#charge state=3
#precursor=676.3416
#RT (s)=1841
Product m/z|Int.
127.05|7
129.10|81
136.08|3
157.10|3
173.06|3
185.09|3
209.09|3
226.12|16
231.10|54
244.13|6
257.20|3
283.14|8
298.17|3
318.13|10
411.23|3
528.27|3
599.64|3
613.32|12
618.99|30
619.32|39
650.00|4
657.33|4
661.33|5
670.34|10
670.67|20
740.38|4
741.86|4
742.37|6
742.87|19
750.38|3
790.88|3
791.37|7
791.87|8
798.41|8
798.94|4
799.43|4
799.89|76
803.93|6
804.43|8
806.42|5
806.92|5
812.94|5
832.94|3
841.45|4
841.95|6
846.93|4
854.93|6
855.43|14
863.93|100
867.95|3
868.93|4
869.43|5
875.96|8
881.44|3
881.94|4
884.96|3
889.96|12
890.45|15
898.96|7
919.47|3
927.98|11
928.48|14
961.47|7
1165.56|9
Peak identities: 136.08 (imm(Y)); 157.10 (internal SP-CO); 173.06 (b2); 185.09 (internal SP); 231.10 (y2); 244.13 (internal DK); 257.20 (internal KK); 283.14 (b3-H2O); 298.17 (internal PLS); 318.13 (y3); 411.23 (b4-H2O); 528.27 (y5); 618.99 (y15+++); 619.32 (y15+++ 13C); 657.33 (y16+++); 661.33 (y11++); 670.34 (precursor-H2O+++); 670.67 (precursor-NH3+++); 741.86 (b12-NH3++); 742.37 (b12-NH3++ 13C); 742.87 (y12++); 750.38 (b12++); 790.88 (y13-H2O++); 791.37 (y13-NH3++); 791.87 (y13-NH3++ 13C); 798.41 (y7); 799.89 (y13++); 846.93 (b14-NH3++); 854.93 (y14-H2O++); 855.43 (y14-NH3++); 863.93 (y14++); 889.96 (b15-H2O++); 890.45 (b15-NH3++); 898.96 (b15++); 919.47 (b8); 927.98 (y15++); 928.48 (y15++ 13C); 961.47 (y8); 1165.56 (y10)
Match: GDKKNYRGFYNRPLSPD
Conf.: 99%
Not ruled out: n/a
Calculated monoisotopic mass: 2026.0021 Da
Explained intensity: 72%
Bonds covered: 13 of 16
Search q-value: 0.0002
Observed mass: 2026.003 Da
Order not shown by the fragments: N11-R12, P13-L14, P16-D17

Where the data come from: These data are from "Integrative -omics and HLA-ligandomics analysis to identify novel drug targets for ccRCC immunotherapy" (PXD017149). Source species: Homo sapiens. Sample conditions: material: tumor tissue; clinical group: clear cell renal cell carcinoma; extract: HLA class II peptides (Tü39 and L243 immunoprecipitation). Prep note: protease digestion skipped. Precursors were fragmented using HCD; instrument: LTQ Orbitrap.